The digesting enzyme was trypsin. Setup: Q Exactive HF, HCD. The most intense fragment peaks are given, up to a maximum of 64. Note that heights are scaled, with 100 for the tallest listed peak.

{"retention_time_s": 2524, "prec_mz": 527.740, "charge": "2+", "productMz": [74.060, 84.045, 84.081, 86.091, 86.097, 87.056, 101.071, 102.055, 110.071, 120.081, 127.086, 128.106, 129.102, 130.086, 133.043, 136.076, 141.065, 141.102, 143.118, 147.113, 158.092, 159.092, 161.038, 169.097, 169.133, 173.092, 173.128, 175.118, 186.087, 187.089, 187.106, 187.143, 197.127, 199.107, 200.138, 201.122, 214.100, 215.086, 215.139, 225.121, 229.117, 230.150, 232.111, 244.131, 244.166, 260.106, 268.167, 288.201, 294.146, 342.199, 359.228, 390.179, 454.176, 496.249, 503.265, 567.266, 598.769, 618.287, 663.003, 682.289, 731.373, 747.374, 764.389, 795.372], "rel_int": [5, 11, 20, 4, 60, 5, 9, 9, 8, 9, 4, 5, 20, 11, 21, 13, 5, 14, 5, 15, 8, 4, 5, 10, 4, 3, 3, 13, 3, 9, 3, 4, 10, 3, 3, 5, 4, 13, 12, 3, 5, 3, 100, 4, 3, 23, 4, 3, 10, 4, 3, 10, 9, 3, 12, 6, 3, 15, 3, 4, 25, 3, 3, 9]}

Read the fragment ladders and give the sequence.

The precursor appears at m/z 527.740 with charge 2+; its neutral mass is 1053.465 Da.

y-ion ladder, read starting at the C-terminus, from H2O plus a proton (19.018):
y1 147.113: +128.095 = K
y2 294.146: +147.033 = M(+15.99)
y3 454.176: +160.030 = C(+57.02)
y4 567.266: +113.090 = L/I
y5 682.289: +115.023 = D
y6 795.372: +113.083 = L/I
From the final y ion to the full peptide (MH+): 259.10 = a gap, perhaps C(+57.02) + V, or M + Q

Result: <gap 259.10>LDLC(+57.02)M(+15.99)K, incomplete where a mass is shown. L stands for leucine or isoleucine, which have the same mass.

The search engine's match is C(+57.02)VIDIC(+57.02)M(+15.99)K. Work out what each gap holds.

C(+57.02)V accounts for the 259.10 gap (calc. 259.099).
Whole peptide: calculated 1053.466 Da, measured 1053.465.

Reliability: 0.99
Annotation:
84.081 → immonium K-NH3
86.097 → immonium L/I
129.102 → y1-H2O+
130.086 → y1-NH3+
133.043 → a1+
147.113 → y1+
201.122 → internal ID-CO
229.117 → internal ID
230.150 → y2-CH4SO+
232.111 → a2+
260.106 → b2+
294.146 → y2+
342.199 → internal IDI
390.179 → y3-CH4SO+
454.176 → y3+
503.265 → y4-CH4SO+
567.266 → y4+
618.287 → y5-CH4SO+
682.289 → y5+
731.373 → y6-CH4SO+
795.372 → y6+